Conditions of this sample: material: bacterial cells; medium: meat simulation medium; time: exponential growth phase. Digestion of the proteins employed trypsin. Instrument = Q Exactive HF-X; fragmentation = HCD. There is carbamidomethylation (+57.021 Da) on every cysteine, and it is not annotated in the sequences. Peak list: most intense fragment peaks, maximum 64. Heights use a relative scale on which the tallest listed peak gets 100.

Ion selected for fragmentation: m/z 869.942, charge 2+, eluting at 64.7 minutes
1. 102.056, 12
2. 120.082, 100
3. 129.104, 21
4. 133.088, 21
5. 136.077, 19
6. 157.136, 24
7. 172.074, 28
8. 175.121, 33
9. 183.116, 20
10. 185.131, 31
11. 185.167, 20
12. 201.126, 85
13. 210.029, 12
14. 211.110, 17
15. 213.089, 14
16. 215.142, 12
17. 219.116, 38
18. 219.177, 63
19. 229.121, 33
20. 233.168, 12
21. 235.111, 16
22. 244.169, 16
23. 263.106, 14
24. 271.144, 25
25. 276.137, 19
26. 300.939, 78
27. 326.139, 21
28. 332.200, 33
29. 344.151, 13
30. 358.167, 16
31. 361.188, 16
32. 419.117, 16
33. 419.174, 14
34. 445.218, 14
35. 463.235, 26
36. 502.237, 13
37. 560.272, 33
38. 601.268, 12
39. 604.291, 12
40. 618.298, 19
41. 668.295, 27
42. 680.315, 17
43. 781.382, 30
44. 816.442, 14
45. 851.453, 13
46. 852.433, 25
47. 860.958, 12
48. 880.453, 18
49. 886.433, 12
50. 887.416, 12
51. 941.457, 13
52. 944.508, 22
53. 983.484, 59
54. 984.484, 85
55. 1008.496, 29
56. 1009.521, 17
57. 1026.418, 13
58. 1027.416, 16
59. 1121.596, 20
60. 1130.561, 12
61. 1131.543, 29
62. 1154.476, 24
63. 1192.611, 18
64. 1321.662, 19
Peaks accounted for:
* 175.12 = y1 +R
* 668.30 = y5
* 781.38 = y6 +L
* 880.45 = y7 +V
* 1121.60 = y9 +IQ
* 172.07 = b2 +GN
* 271.14 = b3 +V
* 618.30 = b6 +FEA
* 604.29 = y5-CH4SO
* 944.51 = y8-CH4SO
* 601.27 = b6-NH3
* 102.06 = imm(E)
* 120.08 = imm(F)
Peptide: GNVFEAIQVLSQM(+15.99)MR, low, 50%; alternatively GNVFEAIQVLSQMM(+15.99)R, low, 40%
The site of the modification is ambiguous.
Observed mass: 1737.869 Da